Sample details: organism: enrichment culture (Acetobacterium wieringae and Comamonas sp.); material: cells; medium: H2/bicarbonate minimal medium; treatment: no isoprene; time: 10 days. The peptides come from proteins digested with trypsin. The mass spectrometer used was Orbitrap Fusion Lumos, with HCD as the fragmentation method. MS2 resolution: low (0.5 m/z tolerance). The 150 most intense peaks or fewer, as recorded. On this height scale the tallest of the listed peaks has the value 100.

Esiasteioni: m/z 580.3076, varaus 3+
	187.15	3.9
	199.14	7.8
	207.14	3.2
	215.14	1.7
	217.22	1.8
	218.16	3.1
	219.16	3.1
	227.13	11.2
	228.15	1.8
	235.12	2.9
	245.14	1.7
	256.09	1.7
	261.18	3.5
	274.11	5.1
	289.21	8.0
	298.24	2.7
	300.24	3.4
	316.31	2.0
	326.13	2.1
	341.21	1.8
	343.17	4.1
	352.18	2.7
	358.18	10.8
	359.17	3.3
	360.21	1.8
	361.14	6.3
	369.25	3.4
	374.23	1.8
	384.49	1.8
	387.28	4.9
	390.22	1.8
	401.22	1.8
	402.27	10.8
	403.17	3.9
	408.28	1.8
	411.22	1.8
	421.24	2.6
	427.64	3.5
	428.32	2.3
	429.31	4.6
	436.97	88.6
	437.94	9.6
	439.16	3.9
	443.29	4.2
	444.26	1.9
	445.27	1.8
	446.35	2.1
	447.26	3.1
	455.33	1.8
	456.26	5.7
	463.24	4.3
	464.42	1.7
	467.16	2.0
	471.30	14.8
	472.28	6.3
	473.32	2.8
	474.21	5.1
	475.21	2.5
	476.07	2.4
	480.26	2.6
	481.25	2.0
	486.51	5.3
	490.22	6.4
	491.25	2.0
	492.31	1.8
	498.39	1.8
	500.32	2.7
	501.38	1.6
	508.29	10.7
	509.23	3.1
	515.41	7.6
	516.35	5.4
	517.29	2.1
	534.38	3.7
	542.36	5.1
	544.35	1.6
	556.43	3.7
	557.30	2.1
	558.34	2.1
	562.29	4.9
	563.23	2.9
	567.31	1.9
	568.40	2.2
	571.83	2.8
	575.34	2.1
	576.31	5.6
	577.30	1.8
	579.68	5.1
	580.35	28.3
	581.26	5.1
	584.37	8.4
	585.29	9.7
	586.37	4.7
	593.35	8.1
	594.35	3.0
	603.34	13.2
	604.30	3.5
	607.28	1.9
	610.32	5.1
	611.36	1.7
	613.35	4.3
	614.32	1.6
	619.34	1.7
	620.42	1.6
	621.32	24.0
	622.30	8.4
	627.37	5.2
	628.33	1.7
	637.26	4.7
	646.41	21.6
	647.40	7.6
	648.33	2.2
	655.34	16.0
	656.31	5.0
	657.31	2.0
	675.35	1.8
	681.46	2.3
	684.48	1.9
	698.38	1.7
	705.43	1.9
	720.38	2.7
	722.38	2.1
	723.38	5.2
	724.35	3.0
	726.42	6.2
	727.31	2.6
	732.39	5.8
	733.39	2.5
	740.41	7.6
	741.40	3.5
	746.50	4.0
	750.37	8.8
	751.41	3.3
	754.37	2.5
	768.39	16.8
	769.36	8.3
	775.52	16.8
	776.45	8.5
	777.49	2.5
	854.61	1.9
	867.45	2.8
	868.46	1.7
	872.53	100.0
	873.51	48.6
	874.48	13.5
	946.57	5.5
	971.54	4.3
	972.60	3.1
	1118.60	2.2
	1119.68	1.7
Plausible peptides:
* FSSGEIFVPEMLIAAK, 99%
Elemental formula: C81H127N17O23S; Explained intensity: 51%; Backbone bonds with an ion: 11 of 15; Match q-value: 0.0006
Explained peaks: 218.16 y2, 289.21 y3, 402.27 y4, 515.41 y5, 646.41 y6, 775.52 y7, 872.53 y8, 436.97 y8++, 971.54 y9, 1118.60 y10, 235.12 b2, 508.29 b5, 621.32 b6, 768.39 b7, 867.45 b8, 361.14 b4-H2O, 490.22 b5-H2O, 603.34 b6-H2O, 750.37 b7-H2O, 207.14 a2, 593.35 a6, 403.17 y4 M+1, 491.25 b5-H2O M+1, 509.23 b5 M+1, 604.30 b6-H2O M+1, 622.30 b6 M+1, 647.40 y6 M+1, 751.41 b7-H2O M+1, 769.36 b7 M+1, 776.45 y7 M+1, 868.46 b8 M+1, 873.51 y8 M+1, 972.60 y9 M+1, 1119.68 y10 M+1